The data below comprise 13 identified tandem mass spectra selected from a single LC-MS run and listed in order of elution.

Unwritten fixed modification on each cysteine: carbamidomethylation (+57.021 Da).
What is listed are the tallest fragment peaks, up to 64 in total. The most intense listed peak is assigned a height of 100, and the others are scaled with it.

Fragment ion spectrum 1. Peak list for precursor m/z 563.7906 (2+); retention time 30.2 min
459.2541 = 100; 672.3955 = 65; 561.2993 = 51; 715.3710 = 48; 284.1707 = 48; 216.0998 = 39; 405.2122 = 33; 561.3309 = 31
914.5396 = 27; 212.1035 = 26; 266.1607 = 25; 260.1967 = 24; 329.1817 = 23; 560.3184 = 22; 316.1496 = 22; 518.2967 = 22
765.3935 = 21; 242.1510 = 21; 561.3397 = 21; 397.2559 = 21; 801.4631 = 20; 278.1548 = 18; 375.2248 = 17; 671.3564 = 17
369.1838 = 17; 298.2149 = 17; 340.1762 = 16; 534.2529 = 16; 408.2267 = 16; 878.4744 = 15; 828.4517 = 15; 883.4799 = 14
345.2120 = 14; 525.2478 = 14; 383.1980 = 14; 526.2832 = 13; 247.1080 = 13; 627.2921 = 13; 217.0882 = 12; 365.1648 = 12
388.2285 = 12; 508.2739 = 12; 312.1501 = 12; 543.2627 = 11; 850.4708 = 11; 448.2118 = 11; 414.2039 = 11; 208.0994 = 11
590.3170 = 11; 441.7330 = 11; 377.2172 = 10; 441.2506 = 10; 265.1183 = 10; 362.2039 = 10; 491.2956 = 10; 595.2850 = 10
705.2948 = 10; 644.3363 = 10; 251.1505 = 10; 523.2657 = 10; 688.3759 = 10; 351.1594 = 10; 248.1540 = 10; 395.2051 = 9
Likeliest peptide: ENPNPSLDLK
Confidence: probable, 90%
Assignments: 216.0998 (a2+) | 260.1967 (y2+) | 375.2248 (y3+) | 672.3955 (y6+) | 883.4799 (y8+)

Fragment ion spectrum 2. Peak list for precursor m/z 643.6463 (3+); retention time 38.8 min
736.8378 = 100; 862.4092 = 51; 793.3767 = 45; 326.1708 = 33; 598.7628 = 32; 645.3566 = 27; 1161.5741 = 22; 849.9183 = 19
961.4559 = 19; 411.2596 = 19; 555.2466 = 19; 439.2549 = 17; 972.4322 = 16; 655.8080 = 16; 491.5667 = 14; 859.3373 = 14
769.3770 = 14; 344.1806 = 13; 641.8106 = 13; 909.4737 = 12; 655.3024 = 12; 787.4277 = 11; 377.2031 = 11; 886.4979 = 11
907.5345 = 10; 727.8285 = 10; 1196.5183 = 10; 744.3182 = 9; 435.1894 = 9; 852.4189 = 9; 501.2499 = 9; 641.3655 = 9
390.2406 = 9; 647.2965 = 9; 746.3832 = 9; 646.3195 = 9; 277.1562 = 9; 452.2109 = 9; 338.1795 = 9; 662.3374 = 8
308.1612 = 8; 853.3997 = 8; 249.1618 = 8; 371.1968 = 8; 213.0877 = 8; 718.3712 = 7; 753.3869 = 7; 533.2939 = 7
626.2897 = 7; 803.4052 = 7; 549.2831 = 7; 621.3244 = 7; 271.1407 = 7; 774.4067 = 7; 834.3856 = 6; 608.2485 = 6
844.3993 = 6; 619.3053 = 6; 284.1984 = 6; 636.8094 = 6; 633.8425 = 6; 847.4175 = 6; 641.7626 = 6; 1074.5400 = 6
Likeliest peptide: ETLIYLSHLDHDDTEK
Confidence: confident, 99%
Assignments: 213.0877 (b2-H2O+) | 249.1618 (internal IY-CO) | 277.1562 (internal IY) | 326.1708 (b3-H2O+) | 338.1795 (internal LSH) | 344.1806 (b3+) | 377.2031 (y3+) | 390.2406 (internal LIY) | 439.2549 (b4-H2O+) | 555.2466 (y9++) | 598.7628 (y10++) | 655.3024 (y11++) | 655.8080 (y11++ isotope) | 727.8285 (y12-H2O++) | 736.8378 (y12++) | 744.3182 (y6+) | 793.3767 (y13++) | 849.9183 (y14++) | 859.3373 (y7+) | 972.4322 (y8+) | 1196.5183 (y10+)

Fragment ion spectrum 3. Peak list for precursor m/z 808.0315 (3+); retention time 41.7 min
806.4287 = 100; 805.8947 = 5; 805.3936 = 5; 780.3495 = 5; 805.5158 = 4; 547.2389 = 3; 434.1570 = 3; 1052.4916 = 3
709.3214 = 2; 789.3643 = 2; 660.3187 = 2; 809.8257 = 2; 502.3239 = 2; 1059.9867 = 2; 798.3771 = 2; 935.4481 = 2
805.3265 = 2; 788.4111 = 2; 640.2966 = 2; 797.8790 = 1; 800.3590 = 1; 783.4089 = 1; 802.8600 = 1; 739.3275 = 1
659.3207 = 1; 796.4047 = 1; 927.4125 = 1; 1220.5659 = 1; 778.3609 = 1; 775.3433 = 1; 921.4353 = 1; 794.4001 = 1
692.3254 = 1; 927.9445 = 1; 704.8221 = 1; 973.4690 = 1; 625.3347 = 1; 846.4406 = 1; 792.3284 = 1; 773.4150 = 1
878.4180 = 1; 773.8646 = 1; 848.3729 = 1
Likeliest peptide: SAPLSHNSQEVEESFAEEEFR
Confidence: probable, 90%
Assignments: 640.2966 (b12++) | 704.8221 (b13++) | 709.3214 (y5+) | 739.3275 (b14-H2O++) | 780.3495 (y6+) | 848.3729 (b16-H2O++) | 927.4125 (y7+)

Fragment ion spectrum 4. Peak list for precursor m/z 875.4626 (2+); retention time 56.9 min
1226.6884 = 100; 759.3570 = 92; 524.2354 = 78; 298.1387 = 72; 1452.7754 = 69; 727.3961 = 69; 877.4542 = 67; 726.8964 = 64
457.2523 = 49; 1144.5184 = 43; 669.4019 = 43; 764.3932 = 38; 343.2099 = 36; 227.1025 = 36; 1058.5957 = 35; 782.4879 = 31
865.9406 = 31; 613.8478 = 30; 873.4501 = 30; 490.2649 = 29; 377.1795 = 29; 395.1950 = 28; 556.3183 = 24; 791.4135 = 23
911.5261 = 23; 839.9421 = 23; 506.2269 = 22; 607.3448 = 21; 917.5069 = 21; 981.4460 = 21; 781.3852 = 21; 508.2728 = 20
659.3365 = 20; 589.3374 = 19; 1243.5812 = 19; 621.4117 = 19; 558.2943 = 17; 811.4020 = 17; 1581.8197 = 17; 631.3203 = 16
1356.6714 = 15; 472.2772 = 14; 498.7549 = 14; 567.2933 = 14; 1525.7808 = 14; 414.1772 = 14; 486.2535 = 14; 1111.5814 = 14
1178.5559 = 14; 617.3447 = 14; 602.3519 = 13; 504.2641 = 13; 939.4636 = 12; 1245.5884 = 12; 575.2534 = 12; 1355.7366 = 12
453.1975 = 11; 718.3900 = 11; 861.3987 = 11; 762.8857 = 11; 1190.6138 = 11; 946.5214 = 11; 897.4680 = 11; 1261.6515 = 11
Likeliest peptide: APEPEPAFEILVNPAR
Confidence: confident, 99%
Assignments: 227.1025 (internal PE) | 298.1387 (b3+) | 343.2099 (y3+) | 377.1795 (b4-H2O+) | 395.1950 (b4+) | 453.1975 (internal PEPE) | 457.2523 (y4+) | 506.2269 (b5-H2O+) | 524.2354 (b5+) | 556.3183 (y5+) | 558.2943 (internal PAFEI) | 613.8478 (y11++) | 669.4019 (y6+) | 718.3900 (y13-NH3++) | 726.8964 (y13++) | 727.3961 (y13++ isotope) | 782.4879 (y7+) | 791.4135 (y14++) | 839.9421 (y15++) | 911.5261 (y8+) | 1058.5957 (y9+) | 1226.6884 (y11+) | 1355.7366 (y12+) | 1452.7754 (y13+) | 1581.8197 (y14+)

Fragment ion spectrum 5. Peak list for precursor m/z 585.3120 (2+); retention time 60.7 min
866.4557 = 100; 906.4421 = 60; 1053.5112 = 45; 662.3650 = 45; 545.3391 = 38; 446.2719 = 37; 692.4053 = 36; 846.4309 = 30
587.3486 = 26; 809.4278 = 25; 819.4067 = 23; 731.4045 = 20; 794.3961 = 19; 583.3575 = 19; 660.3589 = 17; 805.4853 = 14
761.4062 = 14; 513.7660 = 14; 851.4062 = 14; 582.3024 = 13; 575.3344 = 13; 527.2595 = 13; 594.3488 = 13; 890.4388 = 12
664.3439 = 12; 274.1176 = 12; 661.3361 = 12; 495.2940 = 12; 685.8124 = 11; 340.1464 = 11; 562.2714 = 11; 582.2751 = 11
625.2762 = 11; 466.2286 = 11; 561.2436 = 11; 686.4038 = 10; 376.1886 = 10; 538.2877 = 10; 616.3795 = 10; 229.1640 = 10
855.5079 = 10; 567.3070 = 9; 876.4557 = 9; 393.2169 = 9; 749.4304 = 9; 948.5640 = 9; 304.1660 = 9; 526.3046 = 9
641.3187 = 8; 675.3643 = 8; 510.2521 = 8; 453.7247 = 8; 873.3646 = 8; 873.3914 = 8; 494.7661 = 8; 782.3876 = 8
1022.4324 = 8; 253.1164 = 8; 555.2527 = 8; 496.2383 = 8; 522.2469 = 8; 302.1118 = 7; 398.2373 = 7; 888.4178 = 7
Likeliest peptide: (-17.03)-QVLDDAVSALR
Confidence: probable, 90%
Assignments: 446.2719 (y4+) | 545.3391 (y5+) | 616.3795 (y6+) | 625.2762 (b6+) | 731.4045 (y7+) | 846.4309 (y8+)

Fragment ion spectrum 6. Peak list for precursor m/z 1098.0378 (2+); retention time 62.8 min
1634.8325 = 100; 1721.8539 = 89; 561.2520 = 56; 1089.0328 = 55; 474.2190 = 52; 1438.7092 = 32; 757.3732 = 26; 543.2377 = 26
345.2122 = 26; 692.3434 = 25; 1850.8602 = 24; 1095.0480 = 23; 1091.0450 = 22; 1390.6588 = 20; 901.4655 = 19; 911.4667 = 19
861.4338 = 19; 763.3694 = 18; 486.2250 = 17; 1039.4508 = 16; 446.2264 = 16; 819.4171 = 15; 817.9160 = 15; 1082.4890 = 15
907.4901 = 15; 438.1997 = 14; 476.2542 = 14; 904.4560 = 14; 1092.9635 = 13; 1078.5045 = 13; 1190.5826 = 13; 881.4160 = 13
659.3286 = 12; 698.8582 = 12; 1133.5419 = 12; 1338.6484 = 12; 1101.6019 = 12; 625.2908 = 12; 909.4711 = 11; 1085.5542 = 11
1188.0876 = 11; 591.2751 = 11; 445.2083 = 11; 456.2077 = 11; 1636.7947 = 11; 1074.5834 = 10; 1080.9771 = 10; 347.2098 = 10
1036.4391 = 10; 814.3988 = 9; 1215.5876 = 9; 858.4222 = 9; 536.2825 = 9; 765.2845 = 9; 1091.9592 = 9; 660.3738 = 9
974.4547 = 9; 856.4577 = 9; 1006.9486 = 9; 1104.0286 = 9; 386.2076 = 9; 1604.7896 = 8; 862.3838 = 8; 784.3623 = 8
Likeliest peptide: ASSEVSPVTFQWLATDMPTK
Confidence: confident, 99%
Assignments: 345.2122 (y3+) | 446.2264 (a5+) | 456.2077 (b5-H2O+) | 474.2190 (b5+) | 476.2542 (y4+) | 543.2377 (b6-H2O+) | 561.2520 (b6+) | 591.2751 (y5+) | 757.3732 (b8+) | 763.3694 (y7+) | 817.9160 (y14++) | 858.4222 (b9+) | 861.4338 (y15++) | 1089.0328 (parent-H2O++) | 1133.5419 (b11+) | 1190.5826 (y10+) | 1438.7092 (y12+) | 1604.7896 (b15+) | 1634.8325 (y14+) | 1721.8539 (y15+) | 1850.8602 (b17+)

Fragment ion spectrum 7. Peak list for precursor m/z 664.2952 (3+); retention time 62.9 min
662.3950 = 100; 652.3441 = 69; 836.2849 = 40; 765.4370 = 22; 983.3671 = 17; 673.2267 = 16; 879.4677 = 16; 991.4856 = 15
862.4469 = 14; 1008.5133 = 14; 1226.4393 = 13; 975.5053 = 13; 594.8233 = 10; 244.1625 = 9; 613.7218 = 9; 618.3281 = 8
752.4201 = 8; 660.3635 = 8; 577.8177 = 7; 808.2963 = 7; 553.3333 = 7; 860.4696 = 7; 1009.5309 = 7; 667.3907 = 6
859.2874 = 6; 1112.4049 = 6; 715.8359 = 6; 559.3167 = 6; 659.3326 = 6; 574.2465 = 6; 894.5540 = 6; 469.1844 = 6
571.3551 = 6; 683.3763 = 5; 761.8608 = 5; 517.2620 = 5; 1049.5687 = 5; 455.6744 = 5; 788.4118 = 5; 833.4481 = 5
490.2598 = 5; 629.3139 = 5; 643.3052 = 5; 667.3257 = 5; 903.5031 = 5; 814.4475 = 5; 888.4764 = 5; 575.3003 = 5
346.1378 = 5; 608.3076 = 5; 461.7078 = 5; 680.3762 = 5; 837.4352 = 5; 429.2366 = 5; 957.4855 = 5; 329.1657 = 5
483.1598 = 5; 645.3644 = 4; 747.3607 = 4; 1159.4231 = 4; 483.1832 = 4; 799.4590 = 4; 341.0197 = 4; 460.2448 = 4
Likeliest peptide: DHM(+15.99)TGDYFENIGGMLFK
Confidence: probable, 90%
Assignments: 483.1598 (b4-H2O+) | 483.1832 (b8-H2O++) | 613.7218 (b10++) | 652.3441 (y6+) | 673.2267 (b6+) | 765.4370 (y7+) | 808.2963 (a7+) | 836.2849 (b7+) | 862.4469 (y8-NH3+) | 879.4677 (y8+) | 983.3671 (b8+) | 991.4856 (y9-NH3+) | 1008.5133 (y9+) | 1112.4049 (b9+) | 1226.4393 (b10+)

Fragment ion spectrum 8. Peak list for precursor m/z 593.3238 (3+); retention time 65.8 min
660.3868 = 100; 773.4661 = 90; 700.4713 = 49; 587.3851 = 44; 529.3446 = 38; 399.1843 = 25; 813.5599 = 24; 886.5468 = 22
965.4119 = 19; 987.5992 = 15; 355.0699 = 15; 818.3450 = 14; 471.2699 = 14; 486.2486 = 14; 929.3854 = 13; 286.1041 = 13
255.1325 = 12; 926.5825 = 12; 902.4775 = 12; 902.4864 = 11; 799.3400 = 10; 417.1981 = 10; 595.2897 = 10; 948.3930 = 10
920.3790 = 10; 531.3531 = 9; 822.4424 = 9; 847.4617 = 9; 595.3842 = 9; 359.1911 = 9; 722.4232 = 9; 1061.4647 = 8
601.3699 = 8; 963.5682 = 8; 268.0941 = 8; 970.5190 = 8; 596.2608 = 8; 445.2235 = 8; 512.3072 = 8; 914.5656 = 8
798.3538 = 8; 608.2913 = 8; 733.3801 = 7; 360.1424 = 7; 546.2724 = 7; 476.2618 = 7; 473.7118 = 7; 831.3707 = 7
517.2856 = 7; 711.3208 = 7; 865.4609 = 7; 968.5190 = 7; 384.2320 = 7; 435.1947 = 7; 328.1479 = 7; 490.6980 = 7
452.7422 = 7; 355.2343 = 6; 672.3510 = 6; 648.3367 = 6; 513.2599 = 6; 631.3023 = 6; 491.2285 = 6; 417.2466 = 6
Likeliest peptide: FQGQQNDFILLSLVR
Confidence: probable, 90%
Assignments: 587.3851 (y5+) | 700.4713 (y6+) | 813.5599 (y7+) | 818.3450 (b7+) | 948.3930 (b8-NH3+) | 965.4119 (b8+) | 1061.4647 (b9-NH3+)

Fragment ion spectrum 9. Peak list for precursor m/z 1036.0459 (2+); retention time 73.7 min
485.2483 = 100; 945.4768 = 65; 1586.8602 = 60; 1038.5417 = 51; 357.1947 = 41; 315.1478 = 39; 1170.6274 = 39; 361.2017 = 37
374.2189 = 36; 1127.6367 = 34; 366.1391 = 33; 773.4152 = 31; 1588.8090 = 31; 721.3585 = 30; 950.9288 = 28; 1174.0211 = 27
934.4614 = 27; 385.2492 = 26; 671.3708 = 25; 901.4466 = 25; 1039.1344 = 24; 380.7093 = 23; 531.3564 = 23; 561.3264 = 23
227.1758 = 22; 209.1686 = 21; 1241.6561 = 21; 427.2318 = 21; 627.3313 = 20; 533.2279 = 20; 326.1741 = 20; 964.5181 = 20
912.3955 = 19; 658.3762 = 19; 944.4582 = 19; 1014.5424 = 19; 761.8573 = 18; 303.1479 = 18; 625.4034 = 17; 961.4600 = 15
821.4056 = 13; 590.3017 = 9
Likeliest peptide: GLWQPFTALLGDNPSIDVK
Confidence: confident, 99%
Assignments: 357.1947 (b3+) | 361.2017 (y3+) | 485.2483 (b4+) | 561.3264 (y5+) | 658.3762 (y6+) | 901.4466 (b8+) | 944.4582 (y9+) | 1014.5424 (b9+) | 1127.6367 (b10+) | 1170.6274 (y11+) | 1241.6561 (y12+) | 1586.8602 (y15+)

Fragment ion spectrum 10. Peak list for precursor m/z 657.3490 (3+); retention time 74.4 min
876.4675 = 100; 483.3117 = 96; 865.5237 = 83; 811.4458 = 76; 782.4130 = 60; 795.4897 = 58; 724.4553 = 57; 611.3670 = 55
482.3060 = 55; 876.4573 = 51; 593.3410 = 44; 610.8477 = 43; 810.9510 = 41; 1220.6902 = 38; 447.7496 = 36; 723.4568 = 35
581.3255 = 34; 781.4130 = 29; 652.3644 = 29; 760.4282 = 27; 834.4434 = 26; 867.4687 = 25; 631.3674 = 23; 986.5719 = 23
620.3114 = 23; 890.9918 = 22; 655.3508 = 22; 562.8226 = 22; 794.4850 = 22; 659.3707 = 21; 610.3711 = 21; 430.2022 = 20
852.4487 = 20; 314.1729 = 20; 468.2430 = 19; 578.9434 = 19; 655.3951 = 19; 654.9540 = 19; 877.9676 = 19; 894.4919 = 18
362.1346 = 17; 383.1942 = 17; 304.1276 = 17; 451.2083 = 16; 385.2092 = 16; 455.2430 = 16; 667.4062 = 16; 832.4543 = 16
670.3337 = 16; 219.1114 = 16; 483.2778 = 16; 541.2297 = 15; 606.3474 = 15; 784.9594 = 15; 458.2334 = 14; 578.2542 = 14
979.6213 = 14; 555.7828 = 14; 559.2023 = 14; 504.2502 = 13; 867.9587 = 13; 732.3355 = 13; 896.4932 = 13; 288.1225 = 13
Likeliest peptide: AFMTADLPHELIELLEK
Confidence: probable, 90%
Assignments: 219.1114 (b2+) | 451.2083 (b4+) | 610.8477 (y10++) | 631.3674 (y5+) | 670.3337 (b12++) | 732.3355 (b7-H2O+) | 760.4282 (y13++) | 782.4130 (b14-H2O++) | 810.9510 (y14++) | 811.4458 (y14++ isotope) | 867.4687 (y15-H2O++) | 867.9587 (y15-NH3++) | 876.4675 (y15++) | 986.5719 (y8+) | 1220.6902 (y10+)

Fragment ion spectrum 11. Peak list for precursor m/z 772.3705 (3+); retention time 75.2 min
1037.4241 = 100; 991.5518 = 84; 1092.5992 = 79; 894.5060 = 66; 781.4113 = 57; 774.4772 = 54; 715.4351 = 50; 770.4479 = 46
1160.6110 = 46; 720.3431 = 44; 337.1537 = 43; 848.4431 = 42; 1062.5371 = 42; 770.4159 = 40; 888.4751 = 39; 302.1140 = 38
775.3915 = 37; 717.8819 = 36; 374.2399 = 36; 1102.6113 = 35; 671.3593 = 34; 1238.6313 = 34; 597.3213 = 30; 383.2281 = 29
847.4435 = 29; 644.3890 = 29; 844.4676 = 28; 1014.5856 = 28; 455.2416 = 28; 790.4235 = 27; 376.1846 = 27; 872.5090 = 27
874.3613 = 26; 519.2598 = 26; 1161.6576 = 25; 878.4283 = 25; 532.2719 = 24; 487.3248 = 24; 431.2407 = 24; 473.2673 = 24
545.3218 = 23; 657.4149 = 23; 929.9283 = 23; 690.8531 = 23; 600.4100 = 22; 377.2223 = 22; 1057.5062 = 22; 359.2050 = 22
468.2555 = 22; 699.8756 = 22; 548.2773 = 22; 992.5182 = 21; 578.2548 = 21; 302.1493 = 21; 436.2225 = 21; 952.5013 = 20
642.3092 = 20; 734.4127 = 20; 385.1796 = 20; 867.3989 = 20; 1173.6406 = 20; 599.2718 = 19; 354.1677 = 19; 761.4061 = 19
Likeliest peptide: APGVSDSMEYWTFEDIINLK
Confidence: probable, 90%
Assignments: 374.2399 (y3+) | 487.3248 (y4+) | 600.4100 (y5+) | 715.4351 (y6+) | 874.3613 (b9+) | 991.5518 (y8+) | 1037.4241 (b10+) | 1092.5992 (y9+)

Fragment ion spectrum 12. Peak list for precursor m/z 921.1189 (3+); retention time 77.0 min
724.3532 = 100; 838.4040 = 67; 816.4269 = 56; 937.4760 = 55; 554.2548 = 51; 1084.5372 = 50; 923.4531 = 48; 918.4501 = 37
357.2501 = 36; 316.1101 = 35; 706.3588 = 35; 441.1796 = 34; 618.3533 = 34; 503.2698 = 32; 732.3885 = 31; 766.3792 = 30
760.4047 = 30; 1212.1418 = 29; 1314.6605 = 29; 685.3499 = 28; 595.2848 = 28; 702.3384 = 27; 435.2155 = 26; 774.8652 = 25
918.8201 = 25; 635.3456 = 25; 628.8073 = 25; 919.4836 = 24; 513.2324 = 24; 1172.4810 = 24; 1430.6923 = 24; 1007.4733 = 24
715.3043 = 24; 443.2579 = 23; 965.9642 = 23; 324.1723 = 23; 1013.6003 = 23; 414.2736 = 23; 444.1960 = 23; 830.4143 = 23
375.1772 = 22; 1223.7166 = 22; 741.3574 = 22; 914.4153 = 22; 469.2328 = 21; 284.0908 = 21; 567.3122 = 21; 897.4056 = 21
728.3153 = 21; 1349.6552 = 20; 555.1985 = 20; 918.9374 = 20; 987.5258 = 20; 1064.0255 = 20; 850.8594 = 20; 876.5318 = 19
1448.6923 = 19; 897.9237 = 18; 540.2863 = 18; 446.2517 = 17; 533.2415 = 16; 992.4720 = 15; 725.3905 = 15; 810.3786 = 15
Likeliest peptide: LLSSSFPNMTAAEVTQFVNGLYESR
Confidence: probable, 90%
Assignments: 469.2328 (y8++) | 554.2548 (y4+) | 635.3456 (b6+) | 706.3588 (y6-H2O+) | 724.3532 (y6+) | 732.3885 (b7+) | 838.4040 (y7+) | 937.4760 (y8+) | 1064.0255 (y19++) | 1084.5372 (y9+) | 1349.6552 (b13+) | 1430.6923 (b14-H2O+) | 1448.6923 (b14+)

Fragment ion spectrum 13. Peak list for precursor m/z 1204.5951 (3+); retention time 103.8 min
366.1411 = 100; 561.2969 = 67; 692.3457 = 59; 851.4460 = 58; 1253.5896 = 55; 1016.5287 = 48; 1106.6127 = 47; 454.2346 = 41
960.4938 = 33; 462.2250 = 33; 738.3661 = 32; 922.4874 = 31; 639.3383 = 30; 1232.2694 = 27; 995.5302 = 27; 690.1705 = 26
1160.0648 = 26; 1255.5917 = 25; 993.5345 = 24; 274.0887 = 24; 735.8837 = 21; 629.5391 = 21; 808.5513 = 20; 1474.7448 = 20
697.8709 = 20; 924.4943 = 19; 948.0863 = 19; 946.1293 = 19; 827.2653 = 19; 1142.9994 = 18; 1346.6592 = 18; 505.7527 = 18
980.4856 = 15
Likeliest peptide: (+42.01)-AVPVEEAIAALSTFSLEDEQPEVQGPAVMVSAER
Confidence: probable, 90%
Assignments: 462.2250 (y4+) | 561.2969 (y5+) | 639.3383 (internal PVEEAI) | 692.3457 (y6+) | 738.3661 (b7+) | 851.4460 (b8+) | 922.4874 (b9+) | 993.5345 (b10+) | 1016.5287 (y10+) | 1106.6127 (b11+) | 1253.5896 (y23++)

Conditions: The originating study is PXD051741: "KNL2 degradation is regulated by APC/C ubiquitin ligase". In terms of species, the sample is from Arabidopsis thaliana. The sample: extract: IgG bead affinity purification, in-gel tryptic digest. The protein sample was treated with trypsin for digestion. Spectra from maXis.